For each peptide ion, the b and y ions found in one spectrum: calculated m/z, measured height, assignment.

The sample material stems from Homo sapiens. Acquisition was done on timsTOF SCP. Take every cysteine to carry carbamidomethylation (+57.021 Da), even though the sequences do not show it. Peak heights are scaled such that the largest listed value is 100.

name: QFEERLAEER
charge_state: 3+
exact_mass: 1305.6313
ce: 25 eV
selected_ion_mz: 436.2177
ms2:
- [304.162, 26, "y2"]
- [387.217, 35, "y6^2"]
- [405.177, 63, "b3"]
- [433.204, 37, "y3"]
- [451.738, 56, "y7^2"]
- [504.241, 37, "y4"]
- [516.259, 98, "y8^2"]
- [566.767, 46, "b9^2"]
- [589.794, 100, "y9^2"]
- [617.325, 25, "y5"]
- [690.321, 24, "b5"]
- [773.426, 17, "y6"]
- [1003.484, 38, "b8"]

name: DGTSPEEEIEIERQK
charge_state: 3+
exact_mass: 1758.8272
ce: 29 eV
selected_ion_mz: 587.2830
ms2:
- [431.272, 43, "y3"]
- [560.315, 40, "y4"]
- [587.309, 44, "y9^2"]
- [651.830, 54, "y10^2"]
- [673.399, 21, "y5"]
- [700.357, 100, "y11^2"]
- [716.273, 31, "b7"]
- [743.873, 47, "y12^2"]
- [794.397, 68, "y13^2"]
- [802.442, 36, "y6"]
- [822.907, 35, "y14^2"]
- [845.316, 27, "b8"]
- [915.526, 32, "y7"]

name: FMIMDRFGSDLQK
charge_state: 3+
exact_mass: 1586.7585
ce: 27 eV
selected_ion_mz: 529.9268
ms2:
- [279.116, 59, "b2"]
- [388.255, 55, "y3"]
- [503.282, 83, "y4"]
- [598.790, 100, "y10^2"]
- [655.332, 70, "y11^2"]
- [720.852, 91, "y12^2"]
- [721.334, 59, "b12^2"]
- [941.437, 15, "b7"]

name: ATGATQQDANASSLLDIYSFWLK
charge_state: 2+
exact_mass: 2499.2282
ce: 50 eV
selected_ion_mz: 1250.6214
ms2:
- [230.114, 22, "b3"]
- [260.197, 47, "y2"]
- [301.151, 38, "b4"]
- [402.198, 36, "b5"]
- [446.276, 89, "y3"]
- [530.257, 56, "b6"]
- [593.345, 29, "y4"]
- [658.315, 60, "b7"]
- [680.377, 90, "y5"]
- [773.342, 42, "b8"]
- [843.440, 100, "y6"]
- [844.380, 91, "b9"]
- [956.524, 27, "y7"]
- [958.422, 6, "b10"]
- [1029.460, 89, "b11"]
- [1071.551, 81, "y8"]
- [1116.492, 31, "b12"]
- [1184.635, 3, "y9"]
- [1203.524, 17, "b13"]
- [1297.719, 12, "y10"]
- [1316.608, 24, "b14"]
- [1384.751, 17, "y11"]
- [1429.692, 17, "b15"]
- [1471.783, 21, "y12"]
- [1542.820, 3, "y13"]
- [1544.719, 19, "b16"]
- [1656.863, 20, "y14"]
- [1657.803, 3, "b17"]

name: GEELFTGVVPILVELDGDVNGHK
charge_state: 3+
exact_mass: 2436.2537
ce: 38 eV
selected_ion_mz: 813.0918
ms2:
- [316.114, 88, "b3"]
- [429.198, 45, "b4"]
- [455.236, 27, "y4"]
- [554.305, 12, "y5"]
- [576.266, 19, "b5"]
- [648.333, 24, "y12^2"]
- [677.314, 19, "b6"]
- [726.353, 33, "y7"]
- [734.336, 20, "b7"]
- [753.402, 100, "y14^2"]
- [802.936, 28, "y15^2"]
- [841.380, 7, "y8"]
- [852.470, 27, "y16^2"]
- [880.981, 21, "y17^2"]
- [931.505, 25, "y18^2"]
- [954.464, 22, "y9"]
- [1005.039, 32, "y19^2"]
- [1061.581, 28, "y20^2"]
- [1083.506, 34, "y10"]
- [1182.575, 17, "y11"]
- [1295.659, 12, "y12"]

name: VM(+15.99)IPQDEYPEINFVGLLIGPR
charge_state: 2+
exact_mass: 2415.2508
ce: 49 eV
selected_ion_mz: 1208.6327
ms2:
- [329.193, 90, "y3"]
- [360.195, 79, "b3"]
- [442.277, 87, "y4"]
- [725.467, 61, "y7"]
- [829.376, 82, "b7"]
- [971.604, 85, "y9"]
- [992.439, 100, "b8"]
- [1085.647, 71, "y10"]
- [1089.492, 82, "b9"]

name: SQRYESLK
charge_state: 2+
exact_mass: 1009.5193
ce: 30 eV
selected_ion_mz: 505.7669
ms2:
- [260.197, 25, "y2"]
- [347.229, 100, "y3"]
- [372.199, 45, "b3"]
- [476.271, 4, "y4"]
- [535.262, 53, "b4"]
- [639.335, 40, "y5"]
- [664.305, 14, "b5"]
- [751.337, 63, "b6"]
- [795.436, 21, "y6"]
- [864.421, 98, "b7"]
- [923.495, 21, "y7"]

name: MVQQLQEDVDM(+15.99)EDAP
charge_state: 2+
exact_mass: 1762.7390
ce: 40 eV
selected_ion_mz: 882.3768
ms2:
- [359.175, 22, "b3"]
- [487.233, 72, "b4"]
- [578.213, 24, "y5"]
- [600.317, 100, "b5"]
- [693.240, 23, "y6"]
- [728.376, 35, "b6"]
- [857.419, 29, "b7"]
- [972.445, 22, "b8"]
- [1036.378, 10, "y9"]
- [1071.514, 27, "b9"]
- [1164.436, 27, "y10"]
- [1186.541, 30, "b10"]
- [1333.576, 20, "b11"]

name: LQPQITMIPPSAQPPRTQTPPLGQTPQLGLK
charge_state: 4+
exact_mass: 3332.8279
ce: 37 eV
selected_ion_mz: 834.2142
ms2:
- [339.203, 65, "b3"]
- [442.764, 100, "y8^2"]
- [471.274, 63, "y9^2"]
- [580.345, 43, "b5"]
- [624.869, 7, "y12^2"]
- [655.414, 45, "y6"]
- [812.433, 57, "b7"]
- [884.520, 35, "y8"]
- [925.518, 66, "b8"]
- [1064.597, 45, "y20^2"]
- [1156.640, 35, "y22^2"]
- [1205.166, 50, "y23^2"]

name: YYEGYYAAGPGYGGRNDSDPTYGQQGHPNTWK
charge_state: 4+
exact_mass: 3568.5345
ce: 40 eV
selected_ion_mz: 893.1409
ms2:
- [327.134, 97, "b2"]
- [456.177, 100, "b3"]
- [513.198, 79, "b4"]
- [645.336, 51, "y5"]
- [676.261, 32, "b5"]
- [757.363, 33, "y13^2"]
- [910.362, 66, "b7"]

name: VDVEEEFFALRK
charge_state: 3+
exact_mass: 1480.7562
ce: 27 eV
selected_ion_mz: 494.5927
ms2:
- [303.214, 26, "y2"]
- [416.298, 56, "y3"]
- [455.761, 39, "y7^2"]
- [487.335, 30, "y4"]
- [520.282, 43, "y8^2"]
- [572.256, 32, "b5"]
- [584.803, 59, "y9^2"]
- [634.338, 95, "y10^2"]
- [634.404, 40, "y5"]
- [691.851, 100, "y11^2"]
- [701.299, 20, "b6"]
- [781.472, 37, "y6"]
- [910.515, 35, "y7"]
- [1039.557, 34, "y8"]
- [1168.600, 27, "y9"]